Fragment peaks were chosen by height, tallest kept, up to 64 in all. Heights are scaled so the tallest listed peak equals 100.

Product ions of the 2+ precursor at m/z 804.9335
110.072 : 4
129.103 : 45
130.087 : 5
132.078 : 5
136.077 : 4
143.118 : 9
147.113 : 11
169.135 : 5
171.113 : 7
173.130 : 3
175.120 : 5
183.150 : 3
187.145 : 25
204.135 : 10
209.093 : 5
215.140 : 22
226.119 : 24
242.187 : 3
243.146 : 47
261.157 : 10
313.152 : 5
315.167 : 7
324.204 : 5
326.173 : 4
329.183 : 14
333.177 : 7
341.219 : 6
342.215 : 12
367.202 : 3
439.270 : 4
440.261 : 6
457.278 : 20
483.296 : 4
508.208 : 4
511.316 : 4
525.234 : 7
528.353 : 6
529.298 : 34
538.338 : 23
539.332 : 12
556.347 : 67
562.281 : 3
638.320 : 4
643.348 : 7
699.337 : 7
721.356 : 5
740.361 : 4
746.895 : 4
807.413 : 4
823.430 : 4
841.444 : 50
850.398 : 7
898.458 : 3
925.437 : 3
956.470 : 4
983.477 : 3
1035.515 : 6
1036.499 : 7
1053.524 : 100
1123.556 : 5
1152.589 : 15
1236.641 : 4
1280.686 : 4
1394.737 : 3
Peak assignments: 147.113 is y1; 204.135 is y2; 333.177 is y3; 529.298 is y5; 643.348 is y6; 841.444 is y8; 956.470 is y9; 1053.524 is y10; 1152.589 is y11; 1280.686 is y12; 1394.737 is y13; 215.140 is b2; 329.183 is b3; 457.278 is b4; 556.347 is b5; 129.103 is y1-18; 130.087 is y1-17; 315.167 is y3-18; 823.430 is y8-18; 1035.515 is y10-18; 1036.499 is y10-17; 439.270 is b4-18; 538.338 is b5-18; 187.145 is a2; 528.353 is a5; 243.146 is int. NK; 313.152 is int. PTN; 326.173 is int. PVE; 342.215 is int. NKV; 525.234 is int. PDPTN; 638.320 is int. PTNPVE
Best match: TLNKVPDPTNPVEGK
Assignment confidence: 99%
PTMs: none
Calculated monoisotopic mass: 1607.8519 Da
Share of listed intensity explained: 76%
Measured neutral mass: 1607.852 Da

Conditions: Digestion was done with trypsin. Dissociation method: HCD.